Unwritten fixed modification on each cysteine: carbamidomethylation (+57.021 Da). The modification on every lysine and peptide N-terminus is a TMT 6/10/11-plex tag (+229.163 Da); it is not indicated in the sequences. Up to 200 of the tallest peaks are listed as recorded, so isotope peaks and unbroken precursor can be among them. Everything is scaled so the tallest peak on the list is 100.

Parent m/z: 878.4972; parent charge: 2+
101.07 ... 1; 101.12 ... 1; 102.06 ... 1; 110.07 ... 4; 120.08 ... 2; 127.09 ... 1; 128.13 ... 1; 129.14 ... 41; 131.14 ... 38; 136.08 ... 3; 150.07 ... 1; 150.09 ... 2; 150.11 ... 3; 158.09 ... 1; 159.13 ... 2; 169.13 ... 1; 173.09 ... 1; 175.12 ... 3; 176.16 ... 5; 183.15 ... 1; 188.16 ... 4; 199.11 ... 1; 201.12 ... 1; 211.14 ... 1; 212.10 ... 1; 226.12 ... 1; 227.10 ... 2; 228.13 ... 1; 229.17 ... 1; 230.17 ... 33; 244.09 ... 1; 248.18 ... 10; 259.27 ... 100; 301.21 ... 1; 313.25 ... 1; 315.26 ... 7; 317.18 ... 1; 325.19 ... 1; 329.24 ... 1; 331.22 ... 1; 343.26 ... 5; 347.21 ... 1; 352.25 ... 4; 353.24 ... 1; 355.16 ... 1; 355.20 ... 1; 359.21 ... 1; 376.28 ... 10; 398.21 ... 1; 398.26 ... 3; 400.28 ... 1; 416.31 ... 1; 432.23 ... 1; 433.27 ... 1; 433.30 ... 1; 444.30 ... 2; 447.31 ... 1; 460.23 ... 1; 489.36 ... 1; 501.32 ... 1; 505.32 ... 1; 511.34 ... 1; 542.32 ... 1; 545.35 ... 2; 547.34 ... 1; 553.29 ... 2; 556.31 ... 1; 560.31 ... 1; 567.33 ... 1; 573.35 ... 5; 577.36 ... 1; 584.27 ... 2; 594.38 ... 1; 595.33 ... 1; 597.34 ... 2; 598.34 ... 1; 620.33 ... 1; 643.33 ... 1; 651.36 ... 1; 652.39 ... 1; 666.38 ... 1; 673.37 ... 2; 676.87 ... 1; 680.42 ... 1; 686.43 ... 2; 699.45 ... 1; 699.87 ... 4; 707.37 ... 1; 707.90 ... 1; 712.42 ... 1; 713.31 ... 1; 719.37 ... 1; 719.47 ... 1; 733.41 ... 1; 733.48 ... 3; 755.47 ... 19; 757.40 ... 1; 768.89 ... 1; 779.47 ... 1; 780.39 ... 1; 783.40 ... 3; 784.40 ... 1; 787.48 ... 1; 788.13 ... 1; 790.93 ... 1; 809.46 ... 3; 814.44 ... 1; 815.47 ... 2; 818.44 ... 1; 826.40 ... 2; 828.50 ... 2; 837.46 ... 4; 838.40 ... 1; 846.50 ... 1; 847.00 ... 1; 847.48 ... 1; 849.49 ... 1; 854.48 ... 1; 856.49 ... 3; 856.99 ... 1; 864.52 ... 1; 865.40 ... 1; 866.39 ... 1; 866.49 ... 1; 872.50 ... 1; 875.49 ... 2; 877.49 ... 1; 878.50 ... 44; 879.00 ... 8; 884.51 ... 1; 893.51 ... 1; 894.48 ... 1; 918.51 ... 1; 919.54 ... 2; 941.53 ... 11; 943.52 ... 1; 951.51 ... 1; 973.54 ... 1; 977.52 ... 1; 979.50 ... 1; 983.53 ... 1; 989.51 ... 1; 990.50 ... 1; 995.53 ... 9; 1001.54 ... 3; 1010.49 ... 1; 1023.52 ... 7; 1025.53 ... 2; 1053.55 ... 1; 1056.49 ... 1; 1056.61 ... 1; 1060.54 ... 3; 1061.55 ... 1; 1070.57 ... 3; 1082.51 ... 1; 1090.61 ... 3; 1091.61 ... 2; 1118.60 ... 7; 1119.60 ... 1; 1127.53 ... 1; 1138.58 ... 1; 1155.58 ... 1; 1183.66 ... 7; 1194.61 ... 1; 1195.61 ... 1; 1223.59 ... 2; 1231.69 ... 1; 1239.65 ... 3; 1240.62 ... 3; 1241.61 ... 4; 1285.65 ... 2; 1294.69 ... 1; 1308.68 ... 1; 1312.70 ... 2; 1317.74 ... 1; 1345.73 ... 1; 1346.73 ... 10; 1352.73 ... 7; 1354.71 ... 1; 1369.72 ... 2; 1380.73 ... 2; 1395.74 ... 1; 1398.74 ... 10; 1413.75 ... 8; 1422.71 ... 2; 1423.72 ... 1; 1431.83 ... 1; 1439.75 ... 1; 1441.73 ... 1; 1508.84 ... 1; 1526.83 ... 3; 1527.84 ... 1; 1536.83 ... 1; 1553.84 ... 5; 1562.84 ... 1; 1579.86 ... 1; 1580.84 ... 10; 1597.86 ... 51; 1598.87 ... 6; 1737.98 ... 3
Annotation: [(102.06, "E immonium"), (120.08, "F immonium"), (128.13, "tag reporter"), (129.14, "tag reporter"), (131.14, "tag reporter"), (230.17, "tag ion"), (315.26, "a1"), (343.26, "b1"), (376.28, "y1"), (416.31, "a2"), (444.30, "b2"), (489.36, "y2"), (545.35, "a3"), (573.35, "b3"), (686.43, "b4"), (707.37, "y10^2+"), (733.48, "y4"), (815.47, "b5"), (854.48, "b6-18"), (866.49, "y5-18"), (872.50, "b6"), (878.50, "parent^2+"), (879.00, "parent^2+ M+1"), (884.51, "y5"), (941.53, "y6"), (995.53, "a7"), (1023.52, "b7"), (1053.55, "y7-17"), (1070.57, "y7"), (1183.66, "y8"), (1294.69, "y9-18"), (1312.70, "y9"), (1352.73, "a10"), (1380.73, "b10"), (1395.74, "y10-18"), (1413.75, "y10")]
Proposed peptide: LTEIEGEPFLK with a sodium ion in place of a proton (+21.982 Da) (unlocalised)
Confidence: 90%
Protein match: Spore coat protein S (cotS, P46914)

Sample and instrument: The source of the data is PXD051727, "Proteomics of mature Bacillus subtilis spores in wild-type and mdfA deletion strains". The origin of the sample is Bacillus subtilis PY79. Sample details: strain: PY79; material: mature spores; extract: high pH reversed-phase peptide fraction; fraction: 4. Protein cleavage by trypsin. For these measurements the instrument was Orbitrap Fusion.